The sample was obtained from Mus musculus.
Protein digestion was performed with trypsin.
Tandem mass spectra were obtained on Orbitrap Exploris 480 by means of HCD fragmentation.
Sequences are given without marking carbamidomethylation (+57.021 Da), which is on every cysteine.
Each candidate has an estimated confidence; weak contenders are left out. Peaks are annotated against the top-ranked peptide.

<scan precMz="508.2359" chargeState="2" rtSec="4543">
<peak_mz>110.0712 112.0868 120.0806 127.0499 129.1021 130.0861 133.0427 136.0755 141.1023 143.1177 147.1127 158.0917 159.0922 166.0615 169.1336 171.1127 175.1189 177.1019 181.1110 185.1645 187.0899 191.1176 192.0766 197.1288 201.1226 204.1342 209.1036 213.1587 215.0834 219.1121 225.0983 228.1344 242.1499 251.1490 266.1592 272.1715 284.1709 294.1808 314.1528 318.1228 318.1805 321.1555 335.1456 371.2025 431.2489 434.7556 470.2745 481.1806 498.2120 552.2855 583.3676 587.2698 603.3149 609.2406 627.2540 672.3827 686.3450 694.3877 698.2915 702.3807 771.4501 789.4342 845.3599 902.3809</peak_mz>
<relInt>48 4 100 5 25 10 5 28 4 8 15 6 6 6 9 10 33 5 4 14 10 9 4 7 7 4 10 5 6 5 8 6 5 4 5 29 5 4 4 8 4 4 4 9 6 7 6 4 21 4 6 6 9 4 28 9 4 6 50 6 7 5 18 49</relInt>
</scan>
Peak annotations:
y1 +R: 175.12
y2 +C: 335.15
y3 +Y: 498.21
y4 +E: 627.25
y5 +A: 698.29
y6 +F: 845.36
y7 +G: 902.38
b2 +LG: 171.11
b3 +F: 318.18
y1-17: 158.09
y2-17: 318.12
y3-17: 481.18
y4-18: 609.24
a2: 143.12
FA-28 internal: 191.12
FA internal: 219.11
Imm-R-17: 112.09
Imm-F: 120.08
Imm-C(cam): 133.04
Imm-Y: 136.08
Best match: LGFAEYCR [confident]
Mods: only the fixed ones
Precursor mass error: -2.0 ppm
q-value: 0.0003
Source protein: DNA replication licensing factor MCM6 (Mcm6, P97311)
Protein's organism: Mus musculus
Order not fixed by the main ion series: none